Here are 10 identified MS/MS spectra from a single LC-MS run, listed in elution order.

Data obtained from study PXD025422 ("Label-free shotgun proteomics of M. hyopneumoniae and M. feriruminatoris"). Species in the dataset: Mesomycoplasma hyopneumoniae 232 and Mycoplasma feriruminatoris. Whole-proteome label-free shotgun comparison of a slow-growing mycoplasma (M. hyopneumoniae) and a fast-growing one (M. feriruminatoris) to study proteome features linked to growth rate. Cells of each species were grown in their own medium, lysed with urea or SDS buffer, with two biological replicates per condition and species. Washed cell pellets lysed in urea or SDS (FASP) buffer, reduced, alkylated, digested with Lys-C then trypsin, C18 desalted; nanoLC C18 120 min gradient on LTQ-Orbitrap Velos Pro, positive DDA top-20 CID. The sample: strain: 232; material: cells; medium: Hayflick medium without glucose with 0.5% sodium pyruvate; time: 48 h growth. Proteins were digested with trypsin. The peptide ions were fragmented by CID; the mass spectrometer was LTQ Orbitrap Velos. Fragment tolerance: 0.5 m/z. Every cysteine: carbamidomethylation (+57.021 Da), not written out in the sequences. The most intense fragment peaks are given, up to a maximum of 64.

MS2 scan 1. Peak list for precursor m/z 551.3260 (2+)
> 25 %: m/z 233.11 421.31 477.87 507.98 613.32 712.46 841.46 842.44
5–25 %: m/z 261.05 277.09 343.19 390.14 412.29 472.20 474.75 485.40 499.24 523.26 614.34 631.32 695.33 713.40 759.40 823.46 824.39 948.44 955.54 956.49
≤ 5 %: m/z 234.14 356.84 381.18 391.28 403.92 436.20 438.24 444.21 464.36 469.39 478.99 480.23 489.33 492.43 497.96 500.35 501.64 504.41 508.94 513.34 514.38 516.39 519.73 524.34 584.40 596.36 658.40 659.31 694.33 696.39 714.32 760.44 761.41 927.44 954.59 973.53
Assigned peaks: 343.19 [y3 +PVK]; 499.24 [y4 +R]; 613.32 [y5 +N]; 712.46 [y6 +V]; 841.46 [y7 +E]; 421.31 [y7^2+]; 954.59 [y8 +I]; 477.87 [y8^2+]; 261.05 [b2 +FI]; 390.14 [b3 +E]; 489.33 [b4 +V]; 759.40 [b6 +NR]; 955.54 [b8 +PV]; 596.36 [y5-NH3]; 695.33 [y6-NH3]; 823.46 [y7-H2O]; 824.39 [y7-NH3]; 412.29 [y7-H2O^2+]; 233.11 [a2]; 391.28 [b3 isotope]; 500.35 [y4 isotope]; 614.34 [y5 isotope]; 696.39 [y6-NH3 isotope]; 713.40 [y6 isotope]; 760.44 [b6 isotope]; 842.44 [y7 isotope]; 956.49 [b8 isotope]
Sequences that fit:
1) FIEVNRPVK 99%
Cleavages seen: 7 of 8 | From protein: Trigger factor (tig, Q601G9)

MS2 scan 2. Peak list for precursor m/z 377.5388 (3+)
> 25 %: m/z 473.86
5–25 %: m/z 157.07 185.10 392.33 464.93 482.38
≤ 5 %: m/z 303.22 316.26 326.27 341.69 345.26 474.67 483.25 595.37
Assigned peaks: 482.38 [y4]; 595.37 [y5 +I]; 392.33 [y7^2+ +GM]; 473.86 [y8^2+ +Y]; 185.10 [b2 +AI]; 464.93 [y8-H2O^2+]; 157.07 [a2]; 483.25 [y4 isotope]
Sequences that fit:
1) AIYGMIPHTK 90%
Cleavages seen: 4 of 9 | From protein: Large ribosomal subunit protein uL13 (rplM, Q5ZZN5)

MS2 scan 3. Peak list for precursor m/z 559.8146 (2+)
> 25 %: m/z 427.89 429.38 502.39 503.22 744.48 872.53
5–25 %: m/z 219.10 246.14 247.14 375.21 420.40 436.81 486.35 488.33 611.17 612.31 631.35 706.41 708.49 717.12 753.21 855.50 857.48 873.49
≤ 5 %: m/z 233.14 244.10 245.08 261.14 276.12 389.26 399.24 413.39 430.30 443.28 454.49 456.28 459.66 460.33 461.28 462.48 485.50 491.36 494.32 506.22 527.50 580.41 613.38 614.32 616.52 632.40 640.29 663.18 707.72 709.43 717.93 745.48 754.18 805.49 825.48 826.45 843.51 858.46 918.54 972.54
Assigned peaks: 276.12 [y2 +EK]; 389.26 [y3 +I]; 631.35 [y5 +QN]; 744.48 [y6 +I]; 872.53 [y7 +Q]; 436.81 [y7^2+]; 247.14 [b2 +FV]; 375.21 [b3 +Q]; 488.33 [b4 +I]; 843.51 [b7 +QNI]; 972.54 [b8 +E]; 855.50 [y7-NH3]; 427.89 [y7-H2O^2+]; 825.48 [b7-H2O]; 219.10 [a2]; 460.33 [a4]; 632.40 [y5 isotope]; 745.48 [y6 isotope]; 873.49 [y7 isotope]
Sequences that fit:
1) FVQIQNIEK 99%
Cleavages seen: 6 of 8 | From protein: ATP synthase gamma chain (atpG, Q601Z6)

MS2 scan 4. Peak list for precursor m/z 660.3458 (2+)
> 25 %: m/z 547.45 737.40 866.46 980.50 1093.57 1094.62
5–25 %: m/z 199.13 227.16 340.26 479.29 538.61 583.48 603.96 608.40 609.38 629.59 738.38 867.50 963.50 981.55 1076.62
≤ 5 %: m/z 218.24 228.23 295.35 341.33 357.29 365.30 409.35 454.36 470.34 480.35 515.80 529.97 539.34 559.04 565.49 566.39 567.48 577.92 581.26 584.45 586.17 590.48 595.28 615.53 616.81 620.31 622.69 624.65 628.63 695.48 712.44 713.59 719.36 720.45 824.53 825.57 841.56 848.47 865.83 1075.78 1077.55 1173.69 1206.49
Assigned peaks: 218.24 [y2 +AK]; 365.30 [y3 +F]; 479.29 [y4 +N]; 608.40 [y5 +E]; 737.40 [y6 +E]; 866.46 [y7 +E]; 980.50 [y8 +N]; 1093.57 [y9 +L]; 547.45 [y9^2+]; 603.96 [y10^2+ +I]; 227.16 [b2 +II]; 340.26 [b3 +L]; 454.36 [b4 +N]; 583.48 [b5 +E]; 712.44 [b6 +E]; 841.56 [b7 +E]; 1173.69 [b10 +NFA]; 719.36 [y6-H2O]; 720.45 [y6-NH3]; 848.47 [y7-H2O]; 963.50 [y8-NH3]; 1076.62 [y9-NH3]; 566.39 [b5-NH3]; 695.48 [b6-NH3]; 824.53 [b7-NH3]; 199.13 [a2]; 480.35 [y4 isotope]; 567.48 [b5-NH3 isotope]; 584.45 [b5 isotope]; 609.38 [y5 isotope]; 738.38 [y6 isotope]; 867.50 [y7 isotope]; 981.55 [y8 isotope]; 1077.55 [y9-NH3 isotope]; 1094.62 [y9 isotope]
Sequences that fit:
1) IILNEEENFAK 99%
Cleavages seen: 10 of 10 | From protein: Alanine--tRNA ligase (alaS, Q601M2)

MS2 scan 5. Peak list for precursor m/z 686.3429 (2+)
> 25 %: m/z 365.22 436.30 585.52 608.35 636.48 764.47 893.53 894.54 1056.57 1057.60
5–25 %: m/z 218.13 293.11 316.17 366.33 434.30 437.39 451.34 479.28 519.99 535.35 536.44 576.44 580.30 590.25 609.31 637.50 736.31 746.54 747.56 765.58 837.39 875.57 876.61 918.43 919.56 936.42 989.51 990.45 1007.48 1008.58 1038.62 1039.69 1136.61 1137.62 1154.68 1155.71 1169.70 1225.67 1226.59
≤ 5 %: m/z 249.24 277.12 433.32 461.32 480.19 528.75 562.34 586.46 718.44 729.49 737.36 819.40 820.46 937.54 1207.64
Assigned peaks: 218.13 [y2 +AK]; 365.22 [y3 +F]; 436.30 [y4 +A]; 535.35 [y5 +V]; 636.48 [y6 +T]; 764.47 [y7 +Q]; 893.53 [y8 +E]; 1056.57 [y9 +Y]; 528.75 [y9^2+]; 1169.70 [y10 +I]; 585.52 [y10^2+]; 316.17 [b3 +SDI]; 479.28 [b4 +Y]; 608.35 [b5 +E]; 736.31 [b6 +Q]; 837.39 [b7 +T]; 936.42 [b8 +V]; 1007.48 [b9 +A]; 1154.68 [b10 +F]; 1225.67 [b11 +A]; 746.54 [y7-H2O]; 875.57 [y8-H2O]; 1038.62 [y9-H2O]; 519.99 [y9-H2O^2+]; 576.44 [y10-H2O^2+]; 461.32 [b4-H2O]; 590.25 [b5-H2O]; 718.44 [b6-H2O]; 819.40 [b7-H2O]; 918.43 [b8-H2O]; 989.51 [b9-H2O]; 1136.61 [b10-H2O]; 1207.64 [b11-H2O]; 451.34 [a4]; 580.30 [a5]; 366.33 [y3 isotope]; 437.39 [y4 isotope]; 480.19 [b4 isotope]; 536.44 [y5 isotope]; 609.31 [b5 isotope]; 637.50 [y6 isotope]; 737.36 [b6 isotope]; 765.58 [y7 isotope]; 876.61 [y8-H2O isotope]; 894.54 [y8 isotope]; 937.54 [b8 isotope]; 1008.58 [b9 isotope]; 1057.60 [y9 isotope]; 1155.71 [b10 isotope]; 1226.59 [b11 isotope]
Sequences that fit:
1) SDIYEQTVAFAK 99%
Cleavages seen: 10 of 11 | From protein: Protein p97 cilium adhesin (P97, Q601L9)

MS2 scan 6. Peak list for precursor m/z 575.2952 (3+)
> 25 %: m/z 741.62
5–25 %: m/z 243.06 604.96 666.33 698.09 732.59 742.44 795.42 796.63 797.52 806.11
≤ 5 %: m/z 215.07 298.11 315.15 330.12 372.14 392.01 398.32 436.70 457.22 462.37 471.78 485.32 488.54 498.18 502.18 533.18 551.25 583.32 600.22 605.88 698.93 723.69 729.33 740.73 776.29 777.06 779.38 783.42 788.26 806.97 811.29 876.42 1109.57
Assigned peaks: 795.42 [y7]; 398.32 [y7^2+]; 462.37 [y8^2+ +K]; 604.96 [y10^2+ +VW]; 741.62 [y12^2+ +SW]; 806.11 [y13^2+ +E]; 243.06 [b2 +IE]; 215.07 [a2]; 698.09 [y11^2+ or y6]
Sequences that fit:
1) IESWVWKPDTTSFK 99%
Cleavages seen: 5 of 13 | From protein: 5'-nucleotidase (ushA, Q5ZZQ6)

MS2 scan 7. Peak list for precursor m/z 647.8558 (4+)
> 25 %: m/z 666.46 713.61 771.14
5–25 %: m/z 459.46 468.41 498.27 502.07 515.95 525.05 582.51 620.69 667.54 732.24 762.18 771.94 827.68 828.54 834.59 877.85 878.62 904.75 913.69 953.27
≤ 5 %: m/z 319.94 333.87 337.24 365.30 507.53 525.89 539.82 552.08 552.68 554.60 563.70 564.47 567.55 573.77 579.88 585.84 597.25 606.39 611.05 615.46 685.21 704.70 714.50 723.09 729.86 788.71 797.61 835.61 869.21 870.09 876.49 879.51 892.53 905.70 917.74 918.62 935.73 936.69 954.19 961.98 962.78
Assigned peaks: 615.46 [y5]; 876.49 [y7 +TC]; 713.61 [y12^2+]; 771.14 [y13^2+ +D]; 827.68 [y14^2+ +I]; 877.85 [y15^2+ +T]; 913.69 [y16^2+ +A]; 961.98 [y17^2+ +P]; 666.46 [b6]; 834.59 [b8 +PA]; 935.73 [b9 +T]; 468.41 [b9^2+]; 525.05 [b10^2+ +I]; 582.51 [b11^2+ +D]; 611.05 [b12^2+ +G]; 953.27 [y17-H2O^2+]; 515.95 [b10-H2O^2+]; 667.54 [b6 isotope]; 835.61 [b8 isotope]; 936.69 [b9 isotope]
Sequences that fit:
1) LSRPLVPATIDGEIIHTCLVNNR 99%
Cleavages seen: 9 of 22 | From protein: Uncharacterized protein (mhp537, Q600B9)

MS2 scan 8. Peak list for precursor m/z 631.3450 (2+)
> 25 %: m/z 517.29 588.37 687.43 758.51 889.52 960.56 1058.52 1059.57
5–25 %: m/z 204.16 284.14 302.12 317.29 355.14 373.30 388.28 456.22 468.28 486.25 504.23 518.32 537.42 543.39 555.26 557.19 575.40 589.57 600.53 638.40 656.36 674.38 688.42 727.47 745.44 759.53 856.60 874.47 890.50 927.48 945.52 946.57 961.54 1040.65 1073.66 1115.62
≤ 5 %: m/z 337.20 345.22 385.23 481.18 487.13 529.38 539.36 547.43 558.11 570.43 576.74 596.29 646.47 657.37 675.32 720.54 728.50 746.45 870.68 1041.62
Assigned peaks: 204.16 [y2 +GK]; 317.29 [y3 +I]; 388.28 [y4 +A]; 517.29 [y5 +E]; 588.37 [y6 +A]; 687.43 [y7 +V]; 758.51 [y8 +A]; 889.52 [y9 +M]; 960.56 [y10 +A]; 1073.66 [y11 +I]; 537.42 [y11^2+]; 302.12 [b3 +TSI]; 373.30 [b4 +A]; 504.23 [b5 +M]; 575.40 [b6 +A]; 674.38 [b7 +V]; 745.44 [b8 +A]; 874.47 [b9 +E]; 945.52 [b10 +A]; 1058.52 [b11 +I]; 1115.62 [b12 +G]; 570.43 [y6-H2O]; 284.14 [b3-H2O]; 355.14 [b4-H2O]; 486.25 [b5-H2O]; 656.36 [b7-H2O]; 727.47 [b8-H2O]; 856.60 [b9-H2O]; 927.48 [b10-H2O]; 1040.65 [b11-H2O]; 345.22 [a4]; 646.47 [a7]; 487.13 [b5-H2O isotope]; 518.32 [y5 isotope]; 675.32 [b7 isotope]; 688.42 [y7 isotope]; 728.50 [b8-H2O isotope]; 746.45 [b8 isotope]; 759.53 [y8 isotope]; 890.50 [y9 isotope]; 946.57 [b10 isotope]; 961.54 [y10 isotope]; 1041.62 [b11-H2O isotope]; 1059.57 [b11 isotope]
Sequences that fit:
1) TSIAMAVAEAIGK 99%
Cleavages seen: 11 of 12 | From protein: Lon protease (lon, Q600B5)

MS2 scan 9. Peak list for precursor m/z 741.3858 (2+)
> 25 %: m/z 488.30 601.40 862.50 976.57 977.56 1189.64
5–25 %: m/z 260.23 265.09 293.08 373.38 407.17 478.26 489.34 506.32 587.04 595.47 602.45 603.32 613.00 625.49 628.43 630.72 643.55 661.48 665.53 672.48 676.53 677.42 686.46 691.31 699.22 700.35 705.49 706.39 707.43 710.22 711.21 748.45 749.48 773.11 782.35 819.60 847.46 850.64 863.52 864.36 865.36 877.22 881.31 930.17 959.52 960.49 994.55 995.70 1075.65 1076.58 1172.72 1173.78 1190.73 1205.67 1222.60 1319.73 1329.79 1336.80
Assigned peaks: 260.23 [y2 +LK]; 373.38 [y3 +I]; 488.30 [y4 +D]; 601.40 [y5 +L]; 748.45 [y6 +F]; 862.50 [y7 +N]; 976.57 [y8 +N]; 1075.65 [y9 +V]; 1189.64 [y10 +N]; 595.47 [y10^2+]; 293.08 [b2 +YE]; 407.17 [b3 +N]; 506.32 [b4 +V]; 881.31 [b7 +NNF]; 994.55 [b8 +L]; 1222.60 [b10 +DI]; 959.52 [y8-NH3]; 1172.72 [y10-NH3]; 1205.67 [b10-NH3]; 265.09 [a2]; 478.26 [a4]; 706.39 [a6]; 602.45 [y5 isotope]; 863.52 [y7 isotope]; 977.56 [y8 isotope]; 1076.58 [y9 isotope]; 1173.78 [y10-NH3 isotope]; 1190.73 [y10 isotope]
Sequences that fit:
1) YENVNNFLDILK 99%
Cleavages seen: 9 of 11 | From protein: Uncharacterized protein (mhp539, Q600B7)

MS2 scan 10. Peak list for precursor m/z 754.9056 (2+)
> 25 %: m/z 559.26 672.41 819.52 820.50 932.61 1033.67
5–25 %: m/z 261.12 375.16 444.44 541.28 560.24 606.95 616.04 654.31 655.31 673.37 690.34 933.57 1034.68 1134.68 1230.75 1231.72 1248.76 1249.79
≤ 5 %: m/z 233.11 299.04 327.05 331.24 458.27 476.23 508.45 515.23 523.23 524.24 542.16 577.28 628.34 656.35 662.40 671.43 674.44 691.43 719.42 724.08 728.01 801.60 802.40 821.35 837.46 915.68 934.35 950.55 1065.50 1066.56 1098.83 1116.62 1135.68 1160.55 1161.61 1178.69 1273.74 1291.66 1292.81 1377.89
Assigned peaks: 331.24 [y3 +IAK]; 444.44 [y4 +I]; 672.41 [y6 +LD]; 819.52 [y7 +F]; 932.61 [y8 +L]; 1033.67 [y9 +T]; 1134.68 [y10 +T]; 1248.76 [y11 +N]; 261.12 [b2 +ME]; 375.16 [b3 +N]; 476.23 [b4 +T]; 577.28 [b5 +T]; 690.34 [b6 +L]; 837.46 [b7 +F]; 950.55 [b8 +L]; 1065.50 [b9 +D]; 1178.69 [b10 +I]; 1291.66 [b11 +I]; 541.28 [y5-H2O]; 801.60 [y7-H2O]; 1116.62 [y10-H2O]; 1230.75 [y11-H2O]; 616.04 [y11-H2O^2+]; 458.27 [b4-H2O]; 1160.55 [b10-H2O]; 1273.74 [b11-H2O]; 233.11 [a2]; 662.40 [a6]; 559.26 [b5-H2O or y5]; 673.37 [y6 isotope]; 691.43 [b6 isotope]; 820.50 [y7 isotope]; 933.57 [y8 isotope]; 1034.68 [y9 isotope]; 1066.56 [b9 isotope]; 1135.68 [y10 isotope]; 1249.79 [y11 isotope]; 1292.81 [b11 isotope]
Sequences that fit:
1) MENTTLFLDIIAK 99%
Cleavages seen: 10 of 12 | From protein: HIT domain-containing protein (mhp365, Q600T9)